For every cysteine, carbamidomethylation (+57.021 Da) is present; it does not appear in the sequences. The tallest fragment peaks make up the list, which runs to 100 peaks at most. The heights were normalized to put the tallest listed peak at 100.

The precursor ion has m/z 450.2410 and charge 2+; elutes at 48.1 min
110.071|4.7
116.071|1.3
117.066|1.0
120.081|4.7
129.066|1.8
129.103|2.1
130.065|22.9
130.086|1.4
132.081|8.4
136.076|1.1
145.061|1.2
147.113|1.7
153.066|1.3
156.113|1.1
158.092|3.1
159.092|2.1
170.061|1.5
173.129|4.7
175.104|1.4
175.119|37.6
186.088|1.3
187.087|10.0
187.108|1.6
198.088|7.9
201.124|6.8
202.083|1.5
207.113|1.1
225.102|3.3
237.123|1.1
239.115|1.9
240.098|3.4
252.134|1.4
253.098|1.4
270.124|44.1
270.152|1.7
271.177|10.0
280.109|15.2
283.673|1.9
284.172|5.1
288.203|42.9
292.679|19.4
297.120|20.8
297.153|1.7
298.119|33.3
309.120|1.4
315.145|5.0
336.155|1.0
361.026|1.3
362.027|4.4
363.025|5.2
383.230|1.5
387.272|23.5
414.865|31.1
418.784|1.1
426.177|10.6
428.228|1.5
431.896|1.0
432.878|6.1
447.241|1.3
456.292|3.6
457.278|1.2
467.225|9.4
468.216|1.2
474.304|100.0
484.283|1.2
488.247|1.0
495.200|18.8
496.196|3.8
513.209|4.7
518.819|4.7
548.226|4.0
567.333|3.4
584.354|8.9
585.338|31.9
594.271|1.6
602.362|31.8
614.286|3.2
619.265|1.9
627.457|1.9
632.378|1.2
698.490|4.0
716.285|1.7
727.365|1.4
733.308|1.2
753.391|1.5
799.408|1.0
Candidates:
- (pyro)-QWQSVIR [0.99]
Share of listed intensity explained: 65%
From protein: WD repeat-containing protein 19 (WDR19, Q8NEZ3)
Taxon: Homo sapiens
Precursor neutral mass: 898.467 Da
Interpreted peaks: 175.119 = y1, 288.203 = y2, 387.272 = y3, 474.304 = y4, 602.362 = y5, 298.119 = b2, 426.177 = b3, 513.209 = b4, 158.092 = y1-NH3, 271.177 = y2-NH3, 456.292 = y4-H2O, 457.278 = y4-NH3, 584.354 = y5-H2O, 585.338 = y5-NH3, 292.679 = y5-H2O++, 280.109 = b2-H2O, 495.200 = b4-H2O, 594.271 = b5-H2O, 270.124 = a2, 187.108 = internal SV, 315.145 = internal WQ, 159.092 = imm W

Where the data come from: Taxon: Homo sapiens. The sample was digested using trypsin. Dissociation method: HCD.